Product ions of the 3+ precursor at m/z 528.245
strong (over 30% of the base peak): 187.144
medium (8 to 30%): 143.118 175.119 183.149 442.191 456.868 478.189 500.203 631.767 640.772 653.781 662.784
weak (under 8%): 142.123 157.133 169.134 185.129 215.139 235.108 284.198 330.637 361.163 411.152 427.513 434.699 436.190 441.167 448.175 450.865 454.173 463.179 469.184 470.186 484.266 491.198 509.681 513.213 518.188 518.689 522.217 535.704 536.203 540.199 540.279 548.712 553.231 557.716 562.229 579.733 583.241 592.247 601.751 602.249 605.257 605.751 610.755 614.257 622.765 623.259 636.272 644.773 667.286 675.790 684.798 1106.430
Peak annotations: y1 (175.119), y4 (540.279), y9^2 (579.733), y10^2 (636.272), y11^2 (684.798), y11^3 (456.868), b2 (215.139), y11-H2O^2 (675.790), a2 (187.144), a3 (284.198)
Assignment: TIPIDGNFFTYTR, carrying a calcium ion in place of two protons (+37.947 Da) at an undetermined site (confidence 40%)
Precursor neutral mass: 1581.713 Da

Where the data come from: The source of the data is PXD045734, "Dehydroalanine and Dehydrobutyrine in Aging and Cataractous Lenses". The sample comes from Homo sapiens. Experimental condition: material: lens fiber cells; extract: urea-insoluble fraction. Digest: trypsin. Acquired on Q Exactive with HCD.